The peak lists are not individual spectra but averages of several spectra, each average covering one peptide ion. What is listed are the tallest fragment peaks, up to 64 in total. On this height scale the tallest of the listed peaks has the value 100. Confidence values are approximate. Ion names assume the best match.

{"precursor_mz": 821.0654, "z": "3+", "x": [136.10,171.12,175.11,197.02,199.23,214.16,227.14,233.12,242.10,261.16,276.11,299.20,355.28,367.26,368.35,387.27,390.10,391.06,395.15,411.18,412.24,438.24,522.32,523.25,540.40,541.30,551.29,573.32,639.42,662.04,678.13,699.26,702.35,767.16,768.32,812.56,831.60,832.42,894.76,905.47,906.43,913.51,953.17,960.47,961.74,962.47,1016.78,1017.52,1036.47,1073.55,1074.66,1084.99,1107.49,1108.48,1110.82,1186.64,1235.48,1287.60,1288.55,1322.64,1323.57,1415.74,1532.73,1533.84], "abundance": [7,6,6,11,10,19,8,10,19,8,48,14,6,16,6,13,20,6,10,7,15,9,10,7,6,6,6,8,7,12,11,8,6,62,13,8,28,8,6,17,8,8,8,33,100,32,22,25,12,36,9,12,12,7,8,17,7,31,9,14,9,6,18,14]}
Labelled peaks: 136.10 -> immonium Y, 175.11 -> y1, 214.16 -> a2, 242.10 -> b2, 276.11 -> y2, 299.20 -> b3, 395.15 -> b4-17, 412.24 -> b4, 522.32 -> b5-18, 540.40 -> b5, 639.42 -> y5, 662.04 -> y11^2+, 767.16 -> y13^2+, 768.32 -> y6, 831.60 -> y14^2+, 905.47 -> y7, 906.43 -> y7 M+1, 961.74 -> y16^2+, 1036.47 -> y8, 1084.99 -> b19-17^2+ or b19-18^2+, 1107.49 -> y9, 1108.48 -> y9 M+1, 1110.82 -> y19^2+, 1235.48 -> y10, 1322.64 -> y11, 1323.57 -> y11 M+1, 1532.73 -> y13, 1533.84 -> y13 M+1
Putative peptide: QLGLQPYEPISQAMHEFTDTR
Probability: 0.99
Modifications: none
Theoretical neutral mass: 2460.1744 Da
Intensity explained: 54%
Bonds covered: 15 of 20
Species: Escherichia coli
Stretches of unproven order: Q1-L2, P6-Y7, P9-I10, F17-D19

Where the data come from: Taxon: Escherichia coli. Fragmentation method: HCD. Fragments were measured at unit resolution, so match them within 0.5 m/z.